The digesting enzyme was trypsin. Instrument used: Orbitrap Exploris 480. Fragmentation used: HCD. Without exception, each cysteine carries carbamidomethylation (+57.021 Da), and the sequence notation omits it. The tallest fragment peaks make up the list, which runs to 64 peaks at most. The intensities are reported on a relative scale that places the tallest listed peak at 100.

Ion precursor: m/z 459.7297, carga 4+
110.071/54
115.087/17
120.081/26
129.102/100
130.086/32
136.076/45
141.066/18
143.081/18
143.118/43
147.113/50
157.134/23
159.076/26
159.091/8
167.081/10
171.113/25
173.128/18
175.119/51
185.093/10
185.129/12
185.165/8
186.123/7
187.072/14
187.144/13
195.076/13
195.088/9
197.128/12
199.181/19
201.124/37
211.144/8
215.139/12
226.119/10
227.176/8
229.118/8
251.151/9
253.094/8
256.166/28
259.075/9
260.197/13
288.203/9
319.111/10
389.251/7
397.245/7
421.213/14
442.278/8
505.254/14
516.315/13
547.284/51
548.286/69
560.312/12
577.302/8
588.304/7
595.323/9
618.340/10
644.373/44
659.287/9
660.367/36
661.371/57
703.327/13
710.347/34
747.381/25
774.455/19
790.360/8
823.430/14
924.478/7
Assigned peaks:
  147.11 y1 +K
  595.32 y4 +EYR
  710.35 y5 +D
  823.43 y6 +L
  924.48 y7 +T
  577.30 y10^2+ +GAT
  187.07 b2 +GE
  129.10 y1-H2O
  130.09 y1-NH3
  747.38 b8-CH4SO
  159.08 a2
  110.07 H immonium
  136.08 Y immonium
Likeliest peptide: GELHM(+15.99)VGATTLDEYRK
Chance of being right: 0.90
Lower-ranked matches: none
Precursor mass error: +0.7 ppm; Intensity explained: 31%; Bond coverage: 7 of 15; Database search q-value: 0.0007